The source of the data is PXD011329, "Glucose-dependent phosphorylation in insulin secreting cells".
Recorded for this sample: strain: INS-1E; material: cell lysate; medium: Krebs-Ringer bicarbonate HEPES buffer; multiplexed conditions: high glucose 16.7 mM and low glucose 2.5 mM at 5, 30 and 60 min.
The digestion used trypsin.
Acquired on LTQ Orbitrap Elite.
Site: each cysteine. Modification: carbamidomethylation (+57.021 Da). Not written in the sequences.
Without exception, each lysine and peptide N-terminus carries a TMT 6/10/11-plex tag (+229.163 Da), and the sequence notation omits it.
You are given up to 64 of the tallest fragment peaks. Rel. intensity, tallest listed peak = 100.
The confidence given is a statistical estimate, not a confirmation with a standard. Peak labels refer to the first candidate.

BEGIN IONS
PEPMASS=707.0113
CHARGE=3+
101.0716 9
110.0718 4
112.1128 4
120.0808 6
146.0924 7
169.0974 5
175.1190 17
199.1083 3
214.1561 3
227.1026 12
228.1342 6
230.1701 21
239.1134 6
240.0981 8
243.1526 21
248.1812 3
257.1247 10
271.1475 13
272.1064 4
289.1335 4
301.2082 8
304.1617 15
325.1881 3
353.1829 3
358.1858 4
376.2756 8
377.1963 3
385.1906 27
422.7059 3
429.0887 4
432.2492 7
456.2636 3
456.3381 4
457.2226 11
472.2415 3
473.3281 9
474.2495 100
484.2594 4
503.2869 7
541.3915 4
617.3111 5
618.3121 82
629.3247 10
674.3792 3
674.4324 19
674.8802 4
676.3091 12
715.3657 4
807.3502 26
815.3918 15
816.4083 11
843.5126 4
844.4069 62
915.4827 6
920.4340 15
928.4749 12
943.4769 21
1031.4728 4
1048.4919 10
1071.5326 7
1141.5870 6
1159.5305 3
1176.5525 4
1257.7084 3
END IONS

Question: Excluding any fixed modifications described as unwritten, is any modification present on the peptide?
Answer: None to report.

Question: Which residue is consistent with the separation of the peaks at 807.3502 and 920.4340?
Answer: The spacing of 113.0838 matches leucine or isoleucine (L/I), whose residue mass is 113.0841.

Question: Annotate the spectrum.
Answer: y1 (175.12); y3 (377.20); y4 (474.25); y6 (676.31); y7 (807.35); y8 (920.43); y9 (1048.49); y10 (1176.55); b1 (301.21); b2 (432.25); b3 (503.29); b4 (618.31); b5 (715.37); b6 (844.41); b7 (943.48); b8 (1071.53); y2-NH3 (289.13); y4-NH3 (457.22); y9-NH3 (1031.47); y10-NH3 (1159.53); a6 (816.41); a7 (915.48); internal PA (169.10); internal PE-CO (199.11); internal PE (227.10); internal VQ (228.13); internal QQ (257.12); imm Q (101.07); intact tag (230.17)

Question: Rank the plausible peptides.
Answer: AMADPEVQQIMSDPAMR, probability 99%